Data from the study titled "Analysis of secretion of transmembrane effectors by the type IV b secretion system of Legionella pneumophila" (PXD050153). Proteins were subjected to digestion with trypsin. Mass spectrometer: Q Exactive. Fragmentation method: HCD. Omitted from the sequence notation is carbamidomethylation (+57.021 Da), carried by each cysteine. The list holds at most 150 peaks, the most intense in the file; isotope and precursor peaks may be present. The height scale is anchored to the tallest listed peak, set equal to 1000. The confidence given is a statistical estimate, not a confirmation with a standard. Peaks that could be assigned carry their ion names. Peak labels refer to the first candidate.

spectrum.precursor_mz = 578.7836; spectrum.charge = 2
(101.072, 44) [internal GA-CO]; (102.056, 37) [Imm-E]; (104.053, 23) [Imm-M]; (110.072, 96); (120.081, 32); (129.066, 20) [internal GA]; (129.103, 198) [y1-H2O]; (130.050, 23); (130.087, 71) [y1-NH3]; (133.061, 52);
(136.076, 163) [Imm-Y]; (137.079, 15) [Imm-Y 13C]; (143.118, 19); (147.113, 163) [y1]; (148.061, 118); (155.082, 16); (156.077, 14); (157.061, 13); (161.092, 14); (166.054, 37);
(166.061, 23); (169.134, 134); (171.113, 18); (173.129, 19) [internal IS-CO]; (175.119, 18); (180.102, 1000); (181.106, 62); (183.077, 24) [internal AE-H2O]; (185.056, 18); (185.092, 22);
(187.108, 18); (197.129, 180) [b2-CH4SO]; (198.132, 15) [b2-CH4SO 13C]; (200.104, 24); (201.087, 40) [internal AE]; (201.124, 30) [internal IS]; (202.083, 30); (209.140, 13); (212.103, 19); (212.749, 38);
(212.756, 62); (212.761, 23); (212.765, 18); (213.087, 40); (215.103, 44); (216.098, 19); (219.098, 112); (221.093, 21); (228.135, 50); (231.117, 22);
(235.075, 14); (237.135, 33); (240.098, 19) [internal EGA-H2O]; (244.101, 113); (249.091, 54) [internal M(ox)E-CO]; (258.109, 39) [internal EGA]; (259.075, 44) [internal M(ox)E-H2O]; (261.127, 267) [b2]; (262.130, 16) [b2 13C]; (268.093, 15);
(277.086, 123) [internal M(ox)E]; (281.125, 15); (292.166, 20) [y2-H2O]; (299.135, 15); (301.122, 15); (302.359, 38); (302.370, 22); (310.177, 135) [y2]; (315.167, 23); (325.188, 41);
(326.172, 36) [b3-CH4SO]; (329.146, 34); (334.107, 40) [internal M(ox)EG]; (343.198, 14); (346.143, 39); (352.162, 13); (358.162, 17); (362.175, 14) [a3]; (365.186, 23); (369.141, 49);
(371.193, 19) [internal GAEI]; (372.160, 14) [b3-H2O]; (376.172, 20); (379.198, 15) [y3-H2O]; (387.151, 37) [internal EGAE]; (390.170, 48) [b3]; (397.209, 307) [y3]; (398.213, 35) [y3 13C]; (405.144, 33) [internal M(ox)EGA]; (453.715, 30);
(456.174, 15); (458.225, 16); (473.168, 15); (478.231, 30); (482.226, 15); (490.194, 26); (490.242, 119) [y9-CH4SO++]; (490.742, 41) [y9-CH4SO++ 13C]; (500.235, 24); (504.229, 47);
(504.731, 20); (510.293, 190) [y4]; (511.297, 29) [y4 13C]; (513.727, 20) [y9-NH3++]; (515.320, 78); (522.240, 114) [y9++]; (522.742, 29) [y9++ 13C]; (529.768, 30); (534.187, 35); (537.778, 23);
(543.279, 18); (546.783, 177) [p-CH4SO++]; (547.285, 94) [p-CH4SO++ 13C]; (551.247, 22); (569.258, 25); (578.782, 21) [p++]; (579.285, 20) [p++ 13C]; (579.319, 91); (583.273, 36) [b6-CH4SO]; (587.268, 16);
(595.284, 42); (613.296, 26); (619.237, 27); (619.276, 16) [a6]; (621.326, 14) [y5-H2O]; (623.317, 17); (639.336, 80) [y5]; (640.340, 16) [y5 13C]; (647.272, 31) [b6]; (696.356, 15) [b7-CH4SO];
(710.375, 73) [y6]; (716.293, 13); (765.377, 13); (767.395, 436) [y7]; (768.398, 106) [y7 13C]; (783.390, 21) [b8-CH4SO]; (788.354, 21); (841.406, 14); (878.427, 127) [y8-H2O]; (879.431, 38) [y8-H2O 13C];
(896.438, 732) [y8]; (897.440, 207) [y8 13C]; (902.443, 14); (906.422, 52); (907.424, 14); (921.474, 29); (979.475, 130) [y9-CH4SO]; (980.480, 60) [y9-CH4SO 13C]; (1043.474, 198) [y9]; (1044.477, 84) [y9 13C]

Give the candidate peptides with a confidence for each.
IM(ox)EGAEISYK (confident, 99%)